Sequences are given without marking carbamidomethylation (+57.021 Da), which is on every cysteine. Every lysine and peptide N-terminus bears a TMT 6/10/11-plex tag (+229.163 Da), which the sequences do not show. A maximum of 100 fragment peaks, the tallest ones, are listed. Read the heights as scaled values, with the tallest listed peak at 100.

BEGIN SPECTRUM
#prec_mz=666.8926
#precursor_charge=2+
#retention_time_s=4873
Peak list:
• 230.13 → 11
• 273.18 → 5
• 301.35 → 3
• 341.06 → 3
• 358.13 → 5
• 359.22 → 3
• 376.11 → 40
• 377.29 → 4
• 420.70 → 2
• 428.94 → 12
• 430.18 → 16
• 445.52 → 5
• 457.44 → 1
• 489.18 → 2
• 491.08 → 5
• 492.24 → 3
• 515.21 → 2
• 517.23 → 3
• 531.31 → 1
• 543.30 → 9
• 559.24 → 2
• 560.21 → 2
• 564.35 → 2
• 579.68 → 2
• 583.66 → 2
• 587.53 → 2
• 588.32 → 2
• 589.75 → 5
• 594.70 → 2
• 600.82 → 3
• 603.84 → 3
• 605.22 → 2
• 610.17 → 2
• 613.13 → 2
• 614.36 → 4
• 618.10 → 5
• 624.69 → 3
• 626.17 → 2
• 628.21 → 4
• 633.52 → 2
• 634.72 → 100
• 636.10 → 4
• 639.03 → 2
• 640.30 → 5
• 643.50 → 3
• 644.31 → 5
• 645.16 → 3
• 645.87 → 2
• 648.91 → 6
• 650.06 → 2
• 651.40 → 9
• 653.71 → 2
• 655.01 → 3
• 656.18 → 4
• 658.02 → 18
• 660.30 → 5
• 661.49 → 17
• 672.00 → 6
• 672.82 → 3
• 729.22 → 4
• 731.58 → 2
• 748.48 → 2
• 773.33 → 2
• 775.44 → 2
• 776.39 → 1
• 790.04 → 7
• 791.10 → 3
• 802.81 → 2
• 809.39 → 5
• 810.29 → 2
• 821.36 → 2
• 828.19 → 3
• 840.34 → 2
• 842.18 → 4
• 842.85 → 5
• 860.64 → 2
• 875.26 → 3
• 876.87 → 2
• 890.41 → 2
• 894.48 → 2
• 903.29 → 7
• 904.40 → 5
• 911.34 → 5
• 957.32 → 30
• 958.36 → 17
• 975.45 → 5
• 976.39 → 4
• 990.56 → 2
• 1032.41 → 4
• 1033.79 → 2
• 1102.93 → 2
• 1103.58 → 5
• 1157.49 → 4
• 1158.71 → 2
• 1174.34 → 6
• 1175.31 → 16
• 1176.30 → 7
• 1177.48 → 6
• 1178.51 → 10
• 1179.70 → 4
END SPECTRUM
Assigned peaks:
m/z 273.18: a1
m/z 358.13: y1-H2O
m/z 376.11: y1
m/z 377.29: y1 M+1
m/z 430.18: b2
m/z 491.08: y2
m/z 543.30: b3
m/z 658.02: precursor-H2O^2+
m/z 661.49: y4
m/z 729.22: b5
m/z 773.33: y5-NH3
m/z 842.18: b6
m/z 903.29: y6
m/z 904.40: y6 M+1
m/z 957.32: b7
m/z 958.36: b7 M+1
m/z 1032.41: y7
Match: AELEGLDK
Reliability: confident, 99%
Alternative assignments: -
Mods: only the fixed ones
Error: +0.3 ppm
Matched intensity: 33%
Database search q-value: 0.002

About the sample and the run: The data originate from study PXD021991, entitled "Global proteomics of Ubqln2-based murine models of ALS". The study's record names Homo sapiens and Mus musculus. Recorded for this sample: material: hippocampus; tmt channels: Ubqln2 knockout and wild type littermates mixed; method: TMT10-plex SPS-MS3, Orbitrap Fusion; fraction: 11. Peptides were generated by digestion with trypsin. How were the ions fragmented? By CID. Fragment masses are of low resolution, good to about 0.5 m/z.